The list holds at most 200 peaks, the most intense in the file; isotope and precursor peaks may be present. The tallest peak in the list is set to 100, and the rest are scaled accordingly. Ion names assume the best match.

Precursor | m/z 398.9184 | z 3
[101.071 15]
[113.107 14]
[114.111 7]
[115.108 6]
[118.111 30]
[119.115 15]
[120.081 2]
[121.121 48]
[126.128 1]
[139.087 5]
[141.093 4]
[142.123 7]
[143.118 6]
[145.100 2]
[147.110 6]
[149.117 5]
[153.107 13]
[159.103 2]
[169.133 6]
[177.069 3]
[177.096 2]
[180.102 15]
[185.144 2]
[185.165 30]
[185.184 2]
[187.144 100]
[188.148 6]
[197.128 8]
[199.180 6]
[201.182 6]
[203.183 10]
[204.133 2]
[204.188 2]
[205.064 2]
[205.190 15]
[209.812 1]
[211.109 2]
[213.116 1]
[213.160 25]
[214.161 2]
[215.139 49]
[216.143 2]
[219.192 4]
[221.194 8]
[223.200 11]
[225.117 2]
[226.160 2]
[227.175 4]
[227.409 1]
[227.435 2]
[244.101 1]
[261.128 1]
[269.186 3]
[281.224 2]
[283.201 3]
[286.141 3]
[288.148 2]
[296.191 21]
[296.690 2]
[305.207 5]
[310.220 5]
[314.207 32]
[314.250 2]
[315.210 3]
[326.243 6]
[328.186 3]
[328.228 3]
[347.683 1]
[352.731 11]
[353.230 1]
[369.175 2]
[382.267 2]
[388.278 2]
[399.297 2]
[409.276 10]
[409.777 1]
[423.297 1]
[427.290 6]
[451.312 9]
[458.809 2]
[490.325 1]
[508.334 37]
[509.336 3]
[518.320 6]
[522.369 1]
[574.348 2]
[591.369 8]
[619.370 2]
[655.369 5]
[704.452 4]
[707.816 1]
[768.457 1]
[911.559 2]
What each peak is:
113.107 → reporter ion
114.111 → reporter ion
115.108 → reporter ion
118.111 → reporter ion
119.115 → reporter ion
121.121 → reporter ion
177.069 → internal-M[Oxidation]G-CO
185.165 → internal-LV-CO
187.144 → a2
188.148 → a2 isotope
197.128 → b2-H2O
199.180 → internal-LL-CO
205.064 → internal-M[Oxidation]G
213.160 → internal-LV
214.161 → internal-LV isotope
215.139 → b2
216.143 → b2 isotope
226.160 → y1 2+
227.175 → internal-LL
296.191 → b3-H2O
305.207 → whole tag
314.207 → b3
315.210 → b3 isotope
326.243 → internal-LVL
328.186 → y3 2+
409.276 → b4-H2O
427.290 → b4
451.312 → y1
490.325 → y2-H2O
508.334 → y2
509.336 → y2 isotope
522.369 → b5-H2O
591.369 → y3-CH4SO
655.369 → y3
704.452 → y4-CH4SO
768.457 → y4
Candidates:
- TLVLLM[Oxidation]GK[iTRAQ8plex] (very high)
Mods: oxidation on M6 and an iTRAQ 8-plex tag on K8
Calculated monoisotopic mass: 1193.7360 Da
Error: -2.2 ppm
Share of listed intensity explained: 69%
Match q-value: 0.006
Residues the ladder does not order: T1-L2

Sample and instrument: The biological source of the sample is Capra hircus. For digestion, trypsin was used. What were the spectra measured on? Q Exactive HF.